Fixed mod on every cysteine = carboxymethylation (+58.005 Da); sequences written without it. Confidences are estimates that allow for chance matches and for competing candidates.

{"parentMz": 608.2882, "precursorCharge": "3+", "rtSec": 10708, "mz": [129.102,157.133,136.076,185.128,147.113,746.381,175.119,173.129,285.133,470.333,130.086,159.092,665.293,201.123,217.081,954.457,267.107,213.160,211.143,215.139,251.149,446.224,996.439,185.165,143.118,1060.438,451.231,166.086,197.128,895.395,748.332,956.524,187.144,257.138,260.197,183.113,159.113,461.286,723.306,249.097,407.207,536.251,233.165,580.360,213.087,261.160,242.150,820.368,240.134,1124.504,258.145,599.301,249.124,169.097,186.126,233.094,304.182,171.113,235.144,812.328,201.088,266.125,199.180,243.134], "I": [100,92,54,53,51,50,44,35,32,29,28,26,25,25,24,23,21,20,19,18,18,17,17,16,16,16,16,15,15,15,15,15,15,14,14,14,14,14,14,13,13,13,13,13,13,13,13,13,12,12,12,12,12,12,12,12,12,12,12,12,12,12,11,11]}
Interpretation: ALIAEHQTFM[+15.9949]EEMTR - 99%
Mods: oxidation on M10 | Chemical formula: C77H123N21O26S2 | Calculated monoisotopic mass: 1821.8390 Da | Precursor error: +2.1 ppm | Matched intensity: 29% | Cleavages seen: 7 of 14 | Measured neutral mass: 1821.843 Da | Order taken from the database: A1-L2, I3-Q7, T8-F9, M13-T14
Ion assignments: 157.133 [a2] | 175.119 [y1] | 185.128 [b2] | 407.207 [y3] | 451.231 [internal IAEH] | 536.251 [y4] | 665.293 [y5] | 746.381 [b7-NH3] | 748.332 [y6-CH4SO] | 812.328 [y6] | 895.395 [y7-CH4SO] | 996.439 [y8-CH4SO] | 1060.438 [y8] | 1124.504 [y9-CH4SO]

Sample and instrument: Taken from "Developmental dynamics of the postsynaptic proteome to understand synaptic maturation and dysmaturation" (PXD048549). Species listed for the study: Callithrix jacchus and Mus musculus. Sample conditions: health: normal; time: adult; extract: postsynaptic density fraction. The proteins were cleaved with trypsin. Acquisition: HCD on Q Exactive HF-X.